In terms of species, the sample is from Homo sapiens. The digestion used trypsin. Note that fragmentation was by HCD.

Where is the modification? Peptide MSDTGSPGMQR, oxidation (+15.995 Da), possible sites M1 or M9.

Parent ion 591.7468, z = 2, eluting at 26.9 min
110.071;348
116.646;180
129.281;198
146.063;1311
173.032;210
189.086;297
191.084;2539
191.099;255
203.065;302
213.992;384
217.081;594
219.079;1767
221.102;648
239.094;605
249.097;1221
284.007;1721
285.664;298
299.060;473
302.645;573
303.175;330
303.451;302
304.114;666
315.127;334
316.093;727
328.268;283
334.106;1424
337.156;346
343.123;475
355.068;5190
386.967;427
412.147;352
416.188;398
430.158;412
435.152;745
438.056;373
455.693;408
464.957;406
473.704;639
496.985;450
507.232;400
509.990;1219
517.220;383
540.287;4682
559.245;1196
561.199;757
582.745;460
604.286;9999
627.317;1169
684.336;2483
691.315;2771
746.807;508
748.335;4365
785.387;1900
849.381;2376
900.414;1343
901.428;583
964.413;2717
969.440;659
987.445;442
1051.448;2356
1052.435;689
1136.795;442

The modification is assigned to M9: MSDTGSPGM(ox)QR. Fits M9, not M1: y(5) at 604.286, y(6) at 691.315 and y(7) at 748.335.

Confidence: 0.99
Annotation: [(189.09, "DT-28 internal"), (191.08, "a(2)"), (203.07, "SD internal"), (217.08, "DT internal"), (219.08, "b(2)"), (302.65, "y(5)^2"), (303.18, "y(2)"), (304.11, "SDT internal"), (316.09, "b(3)-18"), (334.11, "b(3)"), (337.16, "y(6)-18^2"), (416.19, "y(8)-18^2"), (435.15, "b(4)"), (473.70, "y(9)-18^2"), (507.23, "y(4)"), (517.22, "y(10)-18^2"), (540.29, "y(5)-64"), (561.20, "b(6)-18"), (582.75, "parent-18^2"), (604.29, "y(5)"), (627.32, "y(6)-64"), (684.34, "y(7)-64"), (691.32, "y(6)"), (748.34, "y(7)"), (785.39, "y(8)-64"), (849.38, "y(8)"), (900.41, "y(9)-64"), (964.41, "y(9)"), (987.45, "y(10)-64"), (1051.45, "y(10)")]